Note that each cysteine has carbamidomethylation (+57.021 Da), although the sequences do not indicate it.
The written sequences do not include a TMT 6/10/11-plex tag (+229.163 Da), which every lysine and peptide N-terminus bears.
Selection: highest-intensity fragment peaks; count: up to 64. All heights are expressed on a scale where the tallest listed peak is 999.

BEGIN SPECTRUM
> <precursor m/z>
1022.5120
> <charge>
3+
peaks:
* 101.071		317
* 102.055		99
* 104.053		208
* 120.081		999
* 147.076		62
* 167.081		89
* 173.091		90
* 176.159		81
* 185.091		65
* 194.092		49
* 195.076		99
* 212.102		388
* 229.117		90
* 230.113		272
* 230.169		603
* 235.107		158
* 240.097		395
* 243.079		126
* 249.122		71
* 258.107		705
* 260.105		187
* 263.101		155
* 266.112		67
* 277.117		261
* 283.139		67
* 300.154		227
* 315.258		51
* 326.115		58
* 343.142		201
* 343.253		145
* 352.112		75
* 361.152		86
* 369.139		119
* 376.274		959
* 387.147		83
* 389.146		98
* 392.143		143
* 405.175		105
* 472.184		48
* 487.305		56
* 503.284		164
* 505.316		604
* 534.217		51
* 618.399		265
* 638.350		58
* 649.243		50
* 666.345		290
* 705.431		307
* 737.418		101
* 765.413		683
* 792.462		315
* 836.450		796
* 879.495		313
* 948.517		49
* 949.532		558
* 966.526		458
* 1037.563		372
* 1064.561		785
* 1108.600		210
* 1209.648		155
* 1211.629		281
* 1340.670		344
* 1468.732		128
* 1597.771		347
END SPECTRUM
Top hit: LCYVALDFEQEMQTAASSSSLEK
ID confidence: 55%
Alternatives: LCYVALDFEQEMQTAASSSSIEK, 40%
Mass alone cannot separate the I and L versions.
Observed mass: 3064.514 Da
What each peak is, assuming the first: 120.081 F immonium, 376.274 y(1), 836.450 b(5), 1064.561 b(7), 258.107 int. EQ, 765.413 b(4), 505.316 y(2), 230.169 cleaved tag, 949.532 b(6), 966.526 y(7), 240.097 int. EQ-H2O, 212.102 int. QT-H2O, 1037.563 y(8), 1597.771 b(11), 1340.670 b(9), 101.071 Q immonium, 792.462 y(5), 879.495 y(6), 705.431 y(4), 666.345 b(3), 1211.629 b(8), 230.113 int. QT, 618.399 y(3), 277.117 int. FE, 300.154 int. ALD, 1108.600 y(9), 104.053 M immonium, 343.142 int. MQT-H2O, 260.105 int. MQ, 503.284 b(2), 235.107 int. DF-CO, 263.101 int. DF, 1209.648 y(10), 343.253 b(1), 392.143 int. DFE, 1468.732 b(10), 369.139 int. EQE-H2O, 405.175 int. FEQ, 737.418 a(4), 102.055 E immonium, 389.146 int. QEM, 173.091 int. TA, 229.117 int. LD, 361.152 int. MQT, 387.147 int. EQE, 249.122 int. FE-CO, 638.350 a(3), 487.305 y(2)-H2O, 534.217 int. FEQE, 315.258 a(1), 948.517 y(7)-H2O

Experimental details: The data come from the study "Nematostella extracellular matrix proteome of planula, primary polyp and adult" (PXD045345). The sample was obtained from Nematostella vectensis. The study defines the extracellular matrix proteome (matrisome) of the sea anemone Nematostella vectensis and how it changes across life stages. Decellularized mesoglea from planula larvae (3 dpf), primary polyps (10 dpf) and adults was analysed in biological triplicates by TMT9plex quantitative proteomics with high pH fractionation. Digestion was done with trypsin. Measurements were performed with Q Exactive as the instrument.